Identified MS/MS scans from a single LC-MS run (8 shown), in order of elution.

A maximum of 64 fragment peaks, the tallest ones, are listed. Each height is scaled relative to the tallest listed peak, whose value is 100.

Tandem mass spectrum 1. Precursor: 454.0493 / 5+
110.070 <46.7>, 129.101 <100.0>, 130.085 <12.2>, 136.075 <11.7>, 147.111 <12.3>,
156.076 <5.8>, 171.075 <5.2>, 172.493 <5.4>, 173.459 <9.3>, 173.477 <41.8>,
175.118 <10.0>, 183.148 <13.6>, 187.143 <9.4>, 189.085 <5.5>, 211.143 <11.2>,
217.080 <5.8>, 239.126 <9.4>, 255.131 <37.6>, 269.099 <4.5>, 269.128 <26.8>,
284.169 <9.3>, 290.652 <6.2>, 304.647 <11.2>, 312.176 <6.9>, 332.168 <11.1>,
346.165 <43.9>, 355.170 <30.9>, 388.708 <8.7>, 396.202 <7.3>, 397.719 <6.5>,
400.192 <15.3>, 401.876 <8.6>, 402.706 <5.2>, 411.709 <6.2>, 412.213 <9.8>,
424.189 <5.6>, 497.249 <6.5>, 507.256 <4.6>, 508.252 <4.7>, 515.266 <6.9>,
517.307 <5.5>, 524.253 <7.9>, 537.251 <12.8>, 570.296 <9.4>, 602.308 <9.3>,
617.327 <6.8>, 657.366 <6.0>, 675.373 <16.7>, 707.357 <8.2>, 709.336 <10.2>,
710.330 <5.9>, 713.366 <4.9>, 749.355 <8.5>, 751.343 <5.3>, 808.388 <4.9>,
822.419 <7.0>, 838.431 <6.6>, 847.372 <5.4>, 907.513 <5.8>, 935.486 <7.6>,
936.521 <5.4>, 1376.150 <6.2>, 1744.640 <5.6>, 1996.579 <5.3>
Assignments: imm H (110.07); y(1)-H2O (129.10); y(1)-NH3 (130.09); y(1) (147.11); b(5)^2 (269.13); y(2) (284.17); b(6)^2 (304.65); b(7)-H2O^2 (346.17); b(7)^2 (355.17); b(4) (400.19); y(11)^3 (401.88); b(8)-H2O^2 (402.71); b(8)^2 (411.71); int(ANTH) (424.19); y(9)^2 (497.25); b(5) (537.25); y(5) (570.30); y(11)^2 (602.31); y(12)-H2O^2 (657.37); y(6) (707.36); b(7) (709.34); y(7) (808.39); b(8) (822.42); b(9) (935.49)
ID: ARGDHATILKPLANTHANTHK
Confidence: near certain
Not ruled out: nothing close
Bond coverage: 13 of 20

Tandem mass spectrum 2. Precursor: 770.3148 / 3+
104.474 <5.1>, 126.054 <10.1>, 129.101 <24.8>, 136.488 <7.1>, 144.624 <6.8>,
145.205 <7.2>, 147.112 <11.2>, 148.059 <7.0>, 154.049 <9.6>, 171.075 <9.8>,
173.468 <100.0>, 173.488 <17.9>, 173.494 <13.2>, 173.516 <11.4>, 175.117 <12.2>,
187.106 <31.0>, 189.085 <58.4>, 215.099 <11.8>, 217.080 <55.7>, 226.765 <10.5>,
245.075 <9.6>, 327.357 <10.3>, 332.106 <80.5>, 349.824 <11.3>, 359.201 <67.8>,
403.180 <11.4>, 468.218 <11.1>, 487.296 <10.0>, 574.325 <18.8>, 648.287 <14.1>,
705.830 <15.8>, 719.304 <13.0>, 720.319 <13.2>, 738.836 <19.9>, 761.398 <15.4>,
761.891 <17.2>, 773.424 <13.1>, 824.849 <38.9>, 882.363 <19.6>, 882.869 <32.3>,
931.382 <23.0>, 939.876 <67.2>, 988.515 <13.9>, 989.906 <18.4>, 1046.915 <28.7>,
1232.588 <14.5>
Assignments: y(1) (175.12); int(DV-CO) (187.11); a(2) (189.09); int(DV) (215.10); b(2) (217.08); int(ED) (245.08); b(3) (332.11); y(3) (359.20); y(4) (487.30); y(5) (574.33); y(13)^2 (738.84); y(7) (773.42); y(15)^2 (824.85); y(16)^2 (882.36); y(16)^2 M+1 (882.87); y(17)^2 (939.88); y(9) (988.52); y(19)^2 (1046.92); y(11) (1232.59)
ID: SEDVDDGDEDEDSQAQSKPSR
Confidence: near certain
Not ruled out: nothing close
Bond coverage: 13 of 20 | Protein match: Arfaptin-1 (H4Q32_005294, A0ABQ8N0D6) | Taxon: Labeo rohita

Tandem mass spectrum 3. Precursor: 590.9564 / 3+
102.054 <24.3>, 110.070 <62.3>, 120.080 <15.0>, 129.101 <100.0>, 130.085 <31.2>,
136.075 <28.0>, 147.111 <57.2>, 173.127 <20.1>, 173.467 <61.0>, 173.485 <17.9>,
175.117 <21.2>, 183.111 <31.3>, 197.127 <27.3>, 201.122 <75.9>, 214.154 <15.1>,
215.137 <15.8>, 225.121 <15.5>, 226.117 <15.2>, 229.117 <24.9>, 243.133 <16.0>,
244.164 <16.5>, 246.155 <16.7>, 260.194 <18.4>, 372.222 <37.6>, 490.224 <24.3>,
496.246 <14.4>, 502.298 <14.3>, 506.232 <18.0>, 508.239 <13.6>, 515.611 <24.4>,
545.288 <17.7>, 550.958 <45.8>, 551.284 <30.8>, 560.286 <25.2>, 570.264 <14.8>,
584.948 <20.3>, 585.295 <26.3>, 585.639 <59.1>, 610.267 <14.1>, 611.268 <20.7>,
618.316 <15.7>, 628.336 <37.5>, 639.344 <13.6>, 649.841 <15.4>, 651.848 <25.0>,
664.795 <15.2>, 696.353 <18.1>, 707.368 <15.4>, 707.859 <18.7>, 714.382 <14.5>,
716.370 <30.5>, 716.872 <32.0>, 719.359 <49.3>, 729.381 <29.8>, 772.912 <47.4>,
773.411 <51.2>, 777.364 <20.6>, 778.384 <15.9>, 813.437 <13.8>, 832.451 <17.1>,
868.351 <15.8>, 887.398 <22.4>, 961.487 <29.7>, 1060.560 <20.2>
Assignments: imm E (102.05); imm H (110.07); imm F (120.08); a(2) (129.10); y(1)-NH3 (130.09); y(1) (147.11); y(2)-NH3 (201.12); int(GAP) (226.12); y(4) (372.22); b(5) (570.26); precursor-H2O^3 (584.95); y(8) (628.34); b(13)^2 (664.80); y(9) (729.38); b(16)^2 (777.36); b(8)-H2O (887.40)
ID: VGEHFFSTHTGAGAPGAK
Confidence: very likely
Not ruled out: nothing close
Bond coverage: 7 of 17 | Protein match: Cytochrome b-c1 complex subunit mitochondrial-like protein (ROHU_028871, A0A498M3I4) | Taxon: Labeo rohita
Further peaks fit a co-eluting peptide: EVLENKVEITKDEAR (3+), giving y(1) (175.12); b(2) (229.12); y(2) (246.16); y(4) (490.22); y(5) (618.32); y(6) (719.36); y(7) (832.45); y(8) (961.49); y(9) (1060.56)

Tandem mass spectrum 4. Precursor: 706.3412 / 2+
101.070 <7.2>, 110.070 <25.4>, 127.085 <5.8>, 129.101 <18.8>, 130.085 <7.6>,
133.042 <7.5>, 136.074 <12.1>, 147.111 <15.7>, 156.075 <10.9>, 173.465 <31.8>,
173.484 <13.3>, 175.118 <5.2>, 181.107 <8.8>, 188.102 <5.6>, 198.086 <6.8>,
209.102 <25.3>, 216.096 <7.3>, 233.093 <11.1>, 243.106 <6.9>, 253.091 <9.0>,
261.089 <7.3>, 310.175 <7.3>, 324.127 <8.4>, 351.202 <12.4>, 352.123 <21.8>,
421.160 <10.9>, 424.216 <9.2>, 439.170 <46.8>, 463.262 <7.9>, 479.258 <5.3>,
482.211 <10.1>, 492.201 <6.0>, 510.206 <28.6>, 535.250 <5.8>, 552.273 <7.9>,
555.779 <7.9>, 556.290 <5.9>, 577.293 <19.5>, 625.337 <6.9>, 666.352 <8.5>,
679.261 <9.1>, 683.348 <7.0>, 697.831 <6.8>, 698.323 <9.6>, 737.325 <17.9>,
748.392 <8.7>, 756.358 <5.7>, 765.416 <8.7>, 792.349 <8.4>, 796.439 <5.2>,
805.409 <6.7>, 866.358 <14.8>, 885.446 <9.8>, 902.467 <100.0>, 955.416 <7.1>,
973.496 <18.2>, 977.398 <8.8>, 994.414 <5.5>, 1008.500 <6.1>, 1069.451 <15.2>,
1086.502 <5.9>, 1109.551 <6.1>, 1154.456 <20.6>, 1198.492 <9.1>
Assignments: imm Q (101.07); imm H (110.07); y(1)-H2O (129.10); y(1)-NH3 (130.09); imm Y (136.07); y(1) (147.11); int(HA-CO) (181.11); int(HA) (209.10); int(QN) (243.11); int(DH) (253.09); y(2) (310.18); int(DHA) (324.13); int(PGPV) (351.20); b(3)-H2O (421.16); y(3) (424.22); b(3) (439.17); int(PGPVQ) (479.26); a(4) (482.21); b(4)-H2O (492.20); b(4) (510.21); y(4)-NH3 (535.25); y(4) (552.27); y(10)^2 (555.78); precursor-NH3^2 (697.83); y(6) (748.39); y(7) (805.41); y(8)-NH3 (885.45); y(8) (902.47); y(9) (973.50)
ID: WDHAPGPVQNYK
Confidence: near certain
Not ruled out: nothing close
Bond coverage: 9 of 11

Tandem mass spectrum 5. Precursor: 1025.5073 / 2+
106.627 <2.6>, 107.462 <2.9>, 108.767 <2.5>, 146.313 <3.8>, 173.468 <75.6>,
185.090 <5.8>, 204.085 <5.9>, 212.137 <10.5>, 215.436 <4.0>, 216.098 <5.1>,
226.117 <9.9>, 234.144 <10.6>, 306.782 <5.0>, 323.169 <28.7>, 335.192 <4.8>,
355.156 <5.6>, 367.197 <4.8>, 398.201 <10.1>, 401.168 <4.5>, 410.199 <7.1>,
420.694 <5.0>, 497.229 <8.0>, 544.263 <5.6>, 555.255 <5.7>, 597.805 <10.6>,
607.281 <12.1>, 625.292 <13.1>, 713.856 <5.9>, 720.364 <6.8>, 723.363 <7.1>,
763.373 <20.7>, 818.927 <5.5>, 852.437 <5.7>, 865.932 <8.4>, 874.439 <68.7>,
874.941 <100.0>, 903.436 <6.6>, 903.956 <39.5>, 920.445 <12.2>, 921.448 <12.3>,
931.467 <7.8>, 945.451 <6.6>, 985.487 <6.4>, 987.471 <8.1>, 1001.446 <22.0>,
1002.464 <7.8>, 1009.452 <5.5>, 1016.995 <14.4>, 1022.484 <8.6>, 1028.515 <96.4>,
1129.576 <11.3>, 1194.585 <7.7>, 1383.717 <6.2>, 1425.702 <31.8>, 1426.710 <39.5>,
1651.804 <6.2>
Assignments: b(2) (216.10); y(2) (234.14); int(PPQ) (323.17); y(3) (335.19); int(ATPP) (367.20); int(PQAT) (398.20); int(SPPQ) (410.20); b(5) (497.23); b(6)-H2O (607.28); b(6) (625.29); y(7) (763.37); y(17)-NH3^2 (865.93); y(17)^2 (874.44); y(17)^2 M+1 (874.94); b(9)-H2O (903.44); b(9) (921.45); y(9) (931.47); precursor-NH3^2 (1017.00); b(10) (1022.48); y(10) (1028.52); y(11) (1129.58); y(14) (1425.70); y(14) M+1 (1426.71)
ID: QSSPPQPQATPPAPTETTSK
Confidence: near certain
Not ruled out: nothing close
Bond coverage: 10 of 19 | Protein match: Kinectin-like isoform X2 (ROHU_037299, A0A498LSE6) | Taxon: Labeo rohita

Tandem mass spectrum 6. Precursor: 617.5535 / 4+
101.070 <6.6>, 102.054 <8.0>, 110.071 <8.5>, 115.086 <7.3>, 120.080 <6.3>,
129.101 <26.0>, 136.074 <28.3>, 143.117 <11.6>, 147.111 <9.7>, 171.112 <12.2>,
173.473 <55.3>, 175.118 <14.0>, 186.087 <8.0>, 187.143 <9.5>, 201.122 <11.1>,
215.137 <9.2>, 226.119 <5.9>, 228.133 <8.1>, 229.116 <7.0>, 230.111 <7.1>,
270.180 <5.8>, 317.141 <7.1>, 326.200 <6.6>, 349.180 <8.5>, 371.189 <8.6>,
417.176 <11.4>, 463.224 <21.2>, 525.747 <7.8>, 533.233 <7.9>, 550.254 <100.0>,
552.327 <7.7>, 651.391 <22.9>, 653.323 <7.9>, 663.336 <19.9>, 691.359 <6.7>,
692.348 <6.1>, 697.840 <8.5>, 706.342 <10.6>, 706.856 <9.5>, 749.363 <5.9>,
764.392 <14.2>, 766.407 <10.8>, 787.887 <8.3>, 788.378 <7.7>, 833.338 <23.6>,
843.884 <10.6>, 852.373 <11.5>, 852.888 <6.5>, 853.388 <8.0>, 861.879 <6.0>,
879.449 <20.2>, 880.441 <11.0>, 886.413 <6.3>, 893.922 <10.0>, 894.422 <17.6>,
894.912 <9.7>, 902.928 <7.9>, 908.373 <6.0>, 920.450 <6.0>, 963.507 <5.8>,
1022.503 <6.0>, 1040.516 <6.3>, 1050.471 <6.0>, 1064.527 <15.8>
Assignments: a(1) (101.07); imm E (102.05); imm Y (136.07); y(1) (175.12); b(2) (186.09); int(TI-CO) (187.14); int(IS) (201.12); int(TI) (215.14); b(6)^2 (326.20); y(3) (349.18); y(4) (463.22); y(5)-NH3 (533.23); y(5) (550.25); b(5) (552.33); b(6) (651.39); y(6) (663.34); b(12)-NH3^2 (697.84); b(12)^2 (706.34); y(7) (764.39); b(13)^2 (787.89); b(14)-NH3^2 (843.88); y(14)^2 (852.37); b(15)-H2O^2 (893.92); b(15)-NH3^2 (894.42); b(15)^2 (902.93); b(9)-NH3 (1022.50)
ID: QGRPIVIC(cam)DKEDYETISNSSR
Confidence: near certain
Not ruled out: nothing close
Bond coverage: 12 of 20 | Protein match: glutamine--fructose-6-phosphate transaminase (isomerizing) (ROHU_029472, A0A498LN13) | Taxon: Labeo rohita

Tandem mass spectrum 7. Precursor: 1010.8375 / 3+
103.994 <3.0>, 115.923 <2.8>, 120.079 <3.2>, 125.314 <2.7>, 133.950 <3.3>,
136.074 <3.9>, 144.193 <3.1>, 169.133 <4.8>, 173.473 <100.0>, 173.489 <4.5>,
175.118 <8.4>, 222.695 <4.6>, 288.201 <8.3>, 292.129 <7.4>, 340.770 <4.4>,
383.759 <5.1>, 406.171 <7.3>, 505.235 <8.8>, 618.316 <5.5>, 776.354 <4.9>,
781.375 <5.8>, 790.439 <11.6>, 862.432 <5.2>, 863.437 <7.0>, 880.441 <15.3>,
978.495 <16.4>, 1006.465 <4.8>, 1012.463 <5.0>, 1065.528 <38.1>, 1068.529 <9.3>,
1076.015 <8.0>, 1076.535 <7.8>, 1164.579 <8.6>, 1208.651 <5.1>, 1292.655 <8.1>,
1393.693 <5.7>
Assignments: imm Y (136.07); y(1) (175.12); y(2) (288.20); b(2) (292.13); b(3) (406.17); b(4) (505.24); b(5) (618.32); b(6) (781.38); y(7) (790.44); b(7)-H2O (862.43); b(7)-NH3 (863.44); b(7) (880.44); y(9) (978.50); y(10) (1065.53); y(22)^2 (1076.02); y(11) (1164.58); y(12) (1292.66); y(13) (1393.69)
ID: QYNVIYVPVAGGASSMTQVSGMSTNTVLR
Confidence: very likely
Not ruled out: nothing close
Bond coverage: 14 of 28

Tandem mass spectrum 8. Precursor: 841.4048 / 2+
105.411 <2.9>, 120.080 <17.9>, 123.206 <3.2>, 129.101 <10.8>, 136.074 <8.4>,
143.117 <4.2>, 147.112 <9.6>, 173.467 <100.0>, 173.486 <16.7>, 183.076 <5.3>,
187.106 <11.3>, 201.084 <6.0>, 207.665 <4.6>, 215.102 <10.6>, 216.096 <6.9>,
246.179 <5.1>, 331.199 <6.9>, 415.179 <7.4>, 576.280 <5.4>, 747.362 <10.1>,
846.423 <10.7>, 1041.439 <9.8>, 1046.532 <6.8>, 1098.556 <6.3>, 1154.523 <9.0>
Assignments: imm F (120.08); y(1)-H2O (129.10); y(1) (147.11); a(2) (187.11); b(2) (215.10); y(3) (331.20); b(4) (415.18); y(9) (1041.44); y(10) (1154.52)
ID: DVAELLAEM(ox)TFDPSK
Confidence: very likely
Not ruled out: nothing close
Bond coverage: 6 of 14 | Protein match: Integrin alpha-1 (ROHU_024312, A0A498MJY7) | Taxon: Labeo rohita

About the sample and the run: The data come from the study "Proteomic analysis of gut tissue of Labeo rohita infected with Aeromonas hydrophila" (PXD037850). The sample analysed here came from Labeo rohita. The sample: material: intestine tissue; treatment: vehicle (PBS injection); time: 48 hours post infection. Digestion was done with trypsin. Instrument and fragmentation method: Orbitrap Fusion, HCD.